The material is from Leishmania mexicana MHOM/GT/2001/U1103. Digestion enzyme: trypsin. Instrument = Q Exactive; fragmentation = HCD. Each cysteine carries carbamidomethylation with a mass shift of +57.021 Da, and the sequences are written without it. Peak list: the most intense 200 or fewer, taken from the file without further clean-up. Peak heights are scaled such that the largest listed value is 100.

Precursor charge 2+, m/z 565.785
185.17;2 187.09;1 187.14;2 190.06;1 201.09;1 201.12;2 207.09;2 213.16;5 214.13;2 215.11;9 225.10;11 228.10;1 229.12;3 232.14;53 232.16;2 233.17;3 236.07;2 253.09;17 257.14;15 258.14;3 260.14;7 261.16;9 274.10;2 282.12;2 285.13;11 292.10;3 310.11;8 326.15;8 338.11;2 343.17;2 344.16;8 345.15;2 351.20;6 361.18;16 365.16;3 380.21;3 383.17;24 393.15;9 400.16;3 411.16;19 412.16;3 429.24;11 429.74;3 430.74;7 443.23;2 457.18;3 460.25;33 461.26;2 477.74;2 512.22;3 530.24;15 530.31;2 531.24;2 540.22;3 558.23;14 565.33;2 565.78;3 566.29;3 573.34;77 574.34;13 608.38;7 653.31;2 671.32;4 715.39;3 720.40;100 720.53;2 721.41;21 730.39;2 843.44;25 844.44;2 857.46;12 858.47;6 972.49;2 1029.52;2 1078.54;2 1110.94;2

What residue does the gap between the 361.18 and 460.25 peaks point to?
The spacing of 99.07 matches valine (V), whose residue mass is 99.07.

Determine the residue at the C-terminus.
R = arginine.

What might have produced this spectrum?
1) TGDHFLVEGR 99%

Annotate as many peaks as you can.
y2 (232.14); y3 (361.18); y4 (460.25); y5 (573.34); y6 (720.40); y7 (857.46); y7++ (429.24); y8 (972.49); b3 (274.10); b4 (411.16); b5 (558.23); b6 (671.32); y2-H2O (214.13); y2-NH3 (215.11); y3-H2O (343.17); y3-NH3 (344.16); y4-NH3 (443.23); y8-H2O++ (477.74); b4-H2O (393.15); b5-H2O (540.22); b6-H2O (653.31); a4 (383.17); p++ (565.78); LV-CO internal (185.17); VE-CO internal (201.12); LV internal (213.16); DH-CO internal (225.10); VE internal (229.12); FL-CO internal (233.17); DH internal (253.09); HF-CO internal (257.14); FL internal (261.16); HF internal (285.13); GDH internal (310.11); DHF internal (400.16); GDHF internal (457.18); HF-CO internal isotope (258.14); b4 isotope (412.16); y7++ isotope (429.74); y4 isotope (461.26); y5 isotope (574.34); y6 isotope (721.41); y7 isotope (858.47)
Another precursor seems to contribute: TWGAGGAGVGAAR, 2+, precursor 565.79. Ions: b3 (345.15); b6 (530.24); y6 (530.31); y9 (715.39); y11 (843.44); y12 (1029.52)